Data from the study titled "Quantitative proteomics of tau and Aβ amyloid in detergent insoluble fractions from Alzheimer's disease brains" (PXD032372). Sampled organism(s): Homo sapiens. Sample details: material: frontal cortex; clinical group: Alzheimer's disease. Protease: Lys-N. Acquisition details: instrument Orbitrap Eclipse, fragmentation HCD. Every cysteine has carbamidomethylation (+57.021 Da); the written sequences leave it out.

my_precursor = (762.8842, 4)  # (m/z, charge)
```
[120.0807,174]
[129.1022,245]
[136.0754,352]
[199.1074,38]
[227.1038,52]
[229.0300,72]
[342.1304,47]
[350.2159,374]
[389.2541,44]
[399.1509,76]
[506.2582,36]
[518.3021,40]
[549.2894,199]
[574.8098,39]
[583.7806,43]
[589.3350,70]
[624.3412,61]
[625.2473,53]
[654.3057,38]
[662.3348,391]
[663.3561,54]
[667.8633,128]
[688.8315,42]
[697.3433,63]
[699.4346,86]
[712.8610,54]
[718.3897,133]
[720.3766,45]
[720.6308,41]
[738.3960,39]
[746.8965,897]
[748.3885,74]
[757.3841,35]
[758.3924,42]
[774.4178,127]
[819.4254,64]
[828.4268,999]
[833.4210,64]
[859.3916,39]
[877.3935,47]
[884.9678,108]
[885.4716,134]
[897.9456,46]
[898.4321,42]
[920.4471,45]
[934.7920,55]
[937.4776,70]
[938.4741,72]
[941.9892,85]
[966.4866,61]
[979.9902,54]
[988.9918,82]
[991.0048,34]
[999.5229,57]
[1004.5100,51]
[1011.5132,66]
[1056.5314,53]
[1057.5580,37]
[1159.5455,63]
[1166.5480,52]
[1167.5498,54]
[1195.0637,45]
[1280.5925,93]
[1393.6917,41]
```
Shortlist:
#1 KFIEAGQYNDNLYGTSVQSVRFVAERG [99%]
PTMs: none
Calculated mass: 3047.5101 Da
Mass error: -0.8 ppm
Bonds covered: 14 of 26
Measured neutral mass: 3047.508 Da
Fragment annotation:
* 120.08 = imm(F)
* 136.08 = imm(Y)
* 389.25 = b3
* 518.30 = b4
* 574.81 = y10^2
* 583.78 = b10^2
* 589.34 = b5
* 624.34 = y11^2
* 667.86 = y12^2
* 688.83 = b12-NH3^2
* 697.34 = b12^2
* 718.39 = y13^2
* 738.40 = y14-NH3^2
* 746.90 = y14^2
* 757.38 = b7-NH3
* 758.39 = prec-H2O^4
* 774.42 = b7
* 819.43 = y15-H2O^2
* 828.43 = y15^2
* 884.97 = y16^2
* 885.47 = y16^2 iso1
* 920.45 = b8-NH3
* 937.48 = b8
* 938.47 = b8 iso1
* 941.99 = y17^2
* 991.00 = y18-NH3^2
* 999.52 = y18^2
* 1056.53 = y19^2
* 1166.55 = b10
* 1167.55 = b10 iso1
* 1280.59 = b11
* 1393.69 = b12